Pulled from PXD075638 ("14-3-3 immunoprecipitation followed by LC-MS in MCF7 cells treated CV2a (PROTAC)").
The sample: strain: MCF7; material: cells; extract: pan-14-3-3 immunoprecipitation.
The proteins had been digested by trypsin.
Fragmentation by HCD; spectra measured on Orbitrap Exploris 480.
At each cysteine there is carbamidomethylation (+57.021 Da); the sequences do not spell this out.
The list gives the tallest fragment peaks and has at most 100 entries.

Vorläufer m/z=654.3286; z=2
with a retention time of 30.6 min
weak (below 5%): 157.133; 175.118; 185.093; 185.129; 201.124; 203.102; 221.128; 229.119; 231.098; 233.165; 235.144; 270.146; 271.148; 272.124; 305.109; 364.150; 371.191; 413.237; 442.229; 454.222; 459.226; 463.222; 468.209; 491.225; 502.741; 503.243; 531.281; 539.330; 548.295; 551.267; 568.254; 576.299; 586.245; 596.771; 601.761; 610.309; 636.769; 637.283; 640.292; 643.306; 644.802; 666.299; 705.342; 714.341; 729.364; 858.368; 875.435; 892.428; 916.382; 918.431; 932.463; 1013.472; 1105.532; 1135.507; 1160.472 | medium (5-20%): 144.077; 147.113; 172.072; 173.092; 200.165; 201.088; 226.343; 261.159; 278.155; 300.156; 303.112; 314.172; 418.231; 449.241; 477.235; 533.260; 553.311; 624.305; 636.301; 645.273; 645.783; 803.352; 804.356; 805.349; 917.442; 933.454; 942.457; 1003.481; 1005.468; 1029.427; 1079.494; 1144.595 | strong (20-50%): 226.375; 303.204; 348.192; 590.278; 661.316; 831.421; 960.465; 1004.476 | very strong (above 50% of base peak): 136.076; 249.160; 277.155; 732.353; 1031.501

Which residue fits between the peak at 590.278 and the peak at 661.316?
Taking the difference yields 71.038, in agreement with alanine (A), residue mass 71.037.

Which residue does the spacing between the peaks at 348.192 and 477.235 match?
The observed gap, 129.043, agrees with the residue mass of glutamate (E), 129.043.

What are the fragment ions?
immonium Y = 136.076 | y1 = 147.113 | int(LA-CO) = 157.133 | int(AE-CO) = 173.092 | int(LA) = 185.129 | int(AE) = 201.088 | int(EV-CO) = 201.124 | int(EV) = 229.119 | a2 = 249.160 | int(DK[Formyl]) = 272.124 | b2 = 277.155 | int(AEV) = 300.156 | y2 = 303.204 | int(LAE) = 314.172 | b3 = 348.192 | int(AEVA) = 371.191 | int(LAEV) = 413.237 | y3 = 418.231 | a4 = 449.241 | b4-H2O = 459.226 | b4 = 477.235 | y4 = 533.260 | b5 = 576.299 | y5 = 590.278 | y6-H2O = 643.306 | y6 = 661.316 | y7-H2O = 714.341 | y7 = 732.353 | y8 = 831.421 | y9-H2O = 942.457 | y9 = 960.465 | y10 = 1031.501 | y11 = 1144.595

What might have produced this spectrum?
#1 YLAEVAAGDDK[Formyl]K | 90%